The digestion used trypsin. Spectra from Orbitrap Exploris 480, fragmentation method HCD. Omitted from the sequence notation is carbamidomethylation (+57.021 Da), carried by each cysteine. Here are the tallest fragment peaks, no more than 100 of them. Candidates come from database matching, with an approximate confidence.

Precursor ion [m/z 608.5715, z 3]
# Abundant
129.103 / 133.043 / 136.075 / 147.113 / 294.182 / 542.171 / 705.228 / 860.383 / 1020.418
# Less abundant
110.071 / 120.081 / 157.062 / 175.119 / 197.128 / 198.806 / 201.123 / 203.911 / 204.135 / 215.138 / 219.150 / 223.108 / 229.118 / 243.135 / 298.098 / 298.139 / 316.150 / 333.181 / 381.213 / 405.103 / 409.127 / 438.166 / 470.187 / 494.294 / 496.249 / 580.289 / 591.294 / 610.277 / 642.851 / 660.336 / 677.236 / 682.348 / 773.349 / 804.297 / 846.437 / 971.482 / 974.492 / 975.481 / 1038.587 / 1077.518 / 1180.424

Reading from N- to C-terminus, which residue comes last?
K (lysine).

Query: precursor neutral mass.
M = (m/z − 1.00728) × 3 = 1822.693 Da.

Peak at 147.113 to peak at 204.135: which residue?
The gap comes to 57.022. The residue that fits is glycine (G), residue mass 57.021.

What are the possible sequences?
1. HCEDYVCSYNYEGK, confident, 99%

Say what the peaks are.
147.11 y1 +K, 204.14 y2 +G, 333.18 y3 +E, 496.25 y4 +Y, 610.28 y5 +N, 773.35 y6 +Y, 860.38 y7 +S, 1020.42 y8 +C, 298.10 b2 +HC, 542.17 b4 +ED, 705.23 b5 +Y, 804.30 b6 +V, 129.10 y1-18, 316.15 y3-17, 409.13 b3-18, 677.24 a5, 110.07 imm H, 133.04 imm C(cam), 136.08 imm Y

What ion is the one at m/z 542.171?
You are looking at b4 at m/z 542.171, which corresponds to the first 4 residues (HCED), charge 1+.

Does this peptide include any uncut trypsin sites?
No.